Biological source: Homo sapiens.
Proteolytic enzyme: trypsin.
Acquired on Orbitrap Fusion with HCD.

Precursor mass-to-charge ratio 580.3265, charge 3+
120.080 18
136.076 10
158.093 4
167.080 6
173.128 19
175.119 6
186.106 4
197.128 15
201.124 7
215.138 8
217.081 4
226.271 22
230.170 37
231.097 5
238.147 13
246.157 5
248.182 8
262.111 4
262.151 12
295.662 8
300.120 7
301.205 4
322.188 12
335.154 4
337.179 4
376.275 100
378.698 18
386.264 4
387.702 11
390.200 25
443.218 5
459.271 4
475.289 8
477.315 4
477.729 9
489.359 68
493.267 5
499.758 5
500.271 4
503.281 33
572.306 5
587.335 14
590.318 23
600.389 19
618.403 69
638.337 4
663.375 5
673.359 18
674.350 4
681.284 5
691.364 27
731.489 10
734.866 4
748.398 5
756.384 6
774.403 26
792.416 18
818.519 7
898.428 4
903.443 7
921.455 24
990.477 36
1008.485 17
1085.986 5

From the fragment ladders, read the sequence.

The 3+ precursor ion, m/z 580.3265, has neutral mass 1737.958 Da.

With water plus a proton (19.018) as the starting point, the y ladder from the C-terminus reads:
y1 376.275: +357.257 = K(+229.16)
y2 489.359: +113.084 = L/I
y3 618.403: +129.044 = E
y4 731.489: +113.086 = L/I
y5 818.519: +87.030 = S
Going from the last y ion to the whole peptide (MH+): 920.45 = an unread stretch

b ladder (N-terminus first), start = proton (1.007):
b1 390.200: +389.193 = C(+57.02) with the terminal +229.16
b2 503.281: +113.081 = L/I
b3 590.318: +87.037 = S
b4 691.364: +101.046 = T
b5 792.416: +101.052 = T
b6 921.455: +129.039 = E
b7 1008.485: +87.030 = S

The peptide (+229.16)-C(+57.02)ISTTESIEIK(+229.16) is the match, with a theoretical mass of 1737.959 Da. The steps do not tell L from I, so the letters chosen there are not shown by the ladders.

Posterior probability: 99%
Fragment ions: {"376.275": "y1", "489.359": "y2", "618.403": "y3", "731.489": "y4", "818.519": "y5", "390.200": "b1", "503.281": "b2", "590.318": "b3", "691.364": "b4", "792.416": "b5", "921.455": "b6", "1008.485": "b7", "600.389": "y3-18", "572.306": "b3-18", "673.359": "b4-18", "774.403": "b5-18", "903.443": "b6-18", "990.477": "b7-18", "475.289": "a2", "173.128": "internal IS-28", "201.124": "internal IS", "217.081": "internal ES", "231.097": "internal TE", "230.170": "intact tag"}